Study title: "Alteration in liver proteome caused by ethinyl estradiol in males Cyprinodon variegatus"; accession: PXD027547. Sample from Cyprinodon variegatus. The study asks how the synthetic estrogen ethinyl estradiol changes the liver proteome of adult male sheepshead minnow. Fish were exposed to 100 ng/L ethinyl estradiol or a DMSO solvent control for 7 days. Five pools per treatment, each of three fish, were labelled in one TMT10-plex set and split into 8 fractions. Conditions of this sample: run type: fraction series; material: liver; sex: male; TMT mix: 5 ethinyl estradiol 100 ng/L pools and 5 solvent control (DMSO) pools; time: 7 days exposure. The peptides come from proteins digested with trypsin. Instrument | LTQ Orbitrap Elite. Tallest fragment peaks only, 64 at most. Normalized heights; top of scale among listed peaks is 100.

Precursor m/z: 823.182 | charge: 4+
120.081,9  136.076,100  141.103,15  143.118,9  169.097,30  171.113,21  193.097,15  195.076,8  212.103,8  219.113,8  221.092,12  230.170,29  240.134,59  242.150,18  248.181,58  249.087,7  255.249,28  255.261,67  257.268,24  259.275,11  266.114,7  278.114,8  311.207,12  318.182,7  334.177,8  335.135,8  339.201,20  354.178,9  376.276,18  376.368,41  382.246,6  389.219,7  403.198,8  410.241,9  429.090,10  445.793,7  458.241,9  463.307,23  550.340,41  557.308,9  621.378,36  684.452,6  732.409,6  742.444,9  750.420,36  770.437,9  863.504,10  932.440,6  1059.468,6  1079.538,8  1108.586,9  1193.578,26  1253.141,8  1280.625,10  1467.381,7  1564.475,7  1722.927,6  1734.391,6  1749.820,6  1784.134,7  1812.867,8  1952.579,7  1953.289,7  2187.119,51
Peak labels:
imm(Y) 136.076
internal PAA 240.134
y3 550.340
y5 750.420
y4 621.378
tag ion 230.170
y2 463.307
internal PAAV 339.201
y1 376.276
internal AAV 242.150
y10 1280.625
y6 863.504
internal PAAVAF 557.308
y8 1108.586
internal NPAA 354.178
imm(F) 120.081
internal PAAVA 410.241
internal GYN 335.135
internal VAF 318.182
internal AVAF 389.219
y5-18 732.409
Leading candidate: (tmt)-IGYNPAAVAFVPISGWHGDNMLEASSK(tmt)
Confidence: 90%
Modifications: a TMT 6/10/11-plex tag on the N-terminus and a TMT 6/10/11-plex tag on K27 | Formula: C144[13C]8H231N35[15N]2O42S | Explained intensity: 43% | Bonds covered: 8 of 26 | Precursor neutral mass: 3288.699 Da | Stretches of unproven order: I1-H17, G18-D19, N20-M21